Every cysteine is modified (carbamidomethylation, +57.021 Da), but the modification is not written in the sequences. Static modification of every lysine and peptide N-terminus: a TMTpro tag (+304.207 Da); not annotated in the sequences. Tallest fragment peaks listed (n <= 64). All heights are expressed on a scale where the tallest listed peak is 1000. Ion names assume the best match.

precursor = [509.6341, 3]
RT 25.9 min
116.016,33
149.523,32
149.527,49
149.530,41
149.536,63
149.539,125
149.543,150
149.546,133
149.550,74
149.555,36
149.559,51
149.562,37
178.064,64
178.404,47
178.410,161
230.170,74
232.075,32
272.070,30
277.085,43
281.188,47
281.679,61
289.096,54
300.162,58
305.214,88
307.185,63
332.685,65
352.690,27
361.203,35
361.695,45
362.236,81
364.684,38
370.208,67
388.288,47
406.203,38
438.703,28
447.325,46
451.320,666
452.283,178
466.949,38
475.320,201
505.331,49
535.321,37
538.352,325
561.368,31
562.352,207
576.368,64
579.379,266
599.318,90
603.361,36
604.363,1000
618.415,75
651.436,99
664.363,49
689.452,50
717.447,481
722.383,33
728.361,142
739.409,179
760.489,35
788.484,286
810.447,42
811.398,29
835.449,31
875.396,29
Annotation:
451.320	y1+
579.379	y2+
739.409	y3+
370.208	y3++
810.447	y4+
362.236	b1+
475.320	b2+
604.363	b3+
717.447	b4+
788.484	b5+
561.368	y2-H2O+
562.352	y2-NH3+
281.679	y2-NH3++
722.383	y3-NH3+
361.695	y3-NH3++
447.325	a2+
576.368	a3+
689.452	a4+
760.489	a5+
232.075	int. AC
289.096	int. CQ
305.214	intact tag
Potential peptides: {"GIELACQK": "near certain"}
Modified residues: only the fixed ones
Elemental formula: C54[13C]14H117N13[15N]4O19S
Monoisotopic mass: 1525.8783 Da
Intensity explained: 58%
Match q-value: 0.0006
Precursor neutral mass: 1525.880 Da
Peptide ends: one end was not made by the enzyme
Order taken from the database: none

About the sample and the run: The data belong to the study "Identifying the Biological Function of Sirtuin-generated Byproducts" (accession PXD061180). organism=Homo sapiens. Experimental condition: strain: HCT116; material: cell lysate; extract: soluble fraction after 48-58 °C heat gradient; multiplexed treatments: water control, O-acetyl-ADP-ribose, ADP-ribose, nicotinamide, NAD, AMP (1 mM each). The enzyme used for digestion was trypsin. MS instrument: Orbitrap Fusion Lumos | fragmentation: HCD.